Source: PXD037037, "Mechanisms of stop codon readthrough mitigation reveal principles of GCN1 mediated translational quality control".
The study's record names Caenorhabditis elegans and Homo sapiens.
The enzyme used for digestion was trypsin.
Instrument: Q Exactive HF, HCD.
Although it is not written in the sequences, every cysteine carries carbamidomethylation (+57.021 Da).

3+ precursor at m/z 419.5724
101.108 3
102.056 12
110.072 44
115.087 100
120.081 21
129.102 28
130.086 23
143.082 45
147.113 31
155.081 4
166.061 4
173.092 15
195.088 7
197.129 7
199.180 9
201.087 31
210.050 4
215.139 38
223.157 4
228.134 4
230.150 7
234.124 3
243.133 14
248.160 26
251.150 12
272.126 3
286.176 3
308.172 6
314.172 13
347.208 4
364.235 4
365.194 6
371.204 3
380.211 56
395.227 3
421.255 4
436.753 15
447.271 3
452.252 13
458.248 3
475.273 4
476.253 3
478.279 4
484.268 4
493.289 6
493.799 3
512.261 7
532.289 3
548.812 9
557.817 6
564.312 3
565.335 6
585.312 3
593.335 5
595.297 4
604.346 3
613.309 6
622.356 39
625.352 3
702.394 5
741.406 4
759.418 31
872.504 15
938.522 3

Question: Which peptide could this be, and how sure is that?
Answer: AAEILHGLGFTK (near certain)

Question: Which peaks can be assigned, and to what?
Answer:
| m/z | ion |
|---|---|
| 115.087 | a2 |
| 380.211 | y7(2+) |
| 143.082 | b2 |
| 110.072 | H immonium |
| 622.356 | y6 |
| 215.139 | int(EI-CO) |
| 201.087 | int(AE) |
| 147.113 | y1 |
| 759.418 | y7 |
| 129.102 | y1-H2O |
| 248.160 | y2 |
| 130.086 | y1-NH3 |
| 120.081 | F immonium |
| 436.753 | y8(2+) |
| 872.504 | y8 |
| 173.092 | int(AE-CO) |
| 243.133 | int(EI) |
| 452.252 | y4 |
| 314.172 | int(AEI) |
| 251.150 | int(LH) |
| 102.056 | E immonium |
| 548.812 | y10-H2O(2+) |
| 195.088 | int(HG) |
| 230.150 | y2-H2O |
| 308.172 | int(LHG) |
| 565.335 | y5 |
| 557.817 | y10(2+) |
| 365.194 | int(HGLG) |
| 593.335 | y11(2+) |
| 223.157 | int(LH-CO) |
| 228.134 | int(GLG) |
| 741.406 | y7-H2O |
| 421.255 | int(ILHG) |
| 364.235 | int(ILH) |
| 371.204 | y7-H2O(2+) |
| 101.108 | K immonium |
| 604.346 | y6-H2O |
| 272.126 | b3 |
| 395.227 | y3 |

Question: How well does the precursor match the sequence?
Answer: The m/z should be 419.5714 in theory, so the error is +2.3 ppm.

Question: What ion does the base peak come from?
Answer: The annotation at m/z 115.087 is a2, which stands for the first 2 residues (AA), charge 1+, minus CO.